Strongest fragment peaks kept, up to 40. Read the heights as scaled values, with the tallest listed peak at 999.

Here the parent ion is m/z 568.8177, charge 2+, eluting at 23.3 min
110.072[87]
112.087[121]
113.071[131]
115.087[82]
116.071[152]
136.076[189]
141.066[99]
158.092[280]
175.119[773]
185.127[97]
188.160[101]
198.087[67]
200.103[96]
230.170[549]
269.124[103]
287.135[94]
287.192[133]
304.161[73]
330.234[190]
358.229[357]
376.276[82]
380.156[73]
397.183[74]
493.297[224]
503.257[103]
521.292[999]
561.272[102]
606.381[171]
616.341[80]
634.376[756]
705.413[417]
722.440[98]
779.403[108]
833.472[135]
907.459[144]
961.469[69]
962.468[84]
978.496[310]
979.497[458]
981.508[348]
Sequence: (+229.16)-GAYLAQER [99%]
PTMs: a TMT 6/10/11-plex tag on the N-terminus | Calculated mass: 1135.6189 Da | Precursor error: +1.7 ppm | Backbone bonds with an ion: 7 of 7 | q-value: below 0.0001 | Measured neutral mass: 1135.621 Da | Stretches of unproven order: none
Ion assignments: {"175.119": "y1+", "304.161": "y2+", "503.257": "y4+", "616.341": "y5+", "779.403": "y6+", "287.192": "b1+", "358.229": "b2+", "521.292": "b3+", "634.376": "b4+", "705.413": "b5+", "833.472": "b6+", "158.092": "y1-NH3+", "287.135": "y2-NH3+", "330.234": "a2+", "493.297": "a3+", "606.381": "a4+", "185.127": "internal LA", "200.103": "internal AQ", "112.087": "immonium R-NH3", "136.076": "immonium Y", "230.170": "whole tag"}

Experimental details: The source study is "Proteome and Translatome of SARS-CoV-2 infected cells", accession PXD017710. The material is from Homo sapiens. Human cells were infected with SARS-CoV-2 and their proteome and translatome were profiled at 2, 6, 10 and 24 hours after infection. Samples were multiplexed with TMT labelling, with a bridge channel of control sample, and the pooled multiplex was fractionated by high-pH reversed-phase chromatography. The sample: run type: fraction series; material: cells; fraction: 2. Protease for the digest: trypsin. MS/MS on Q Exactive HF, fragmentation by HCD.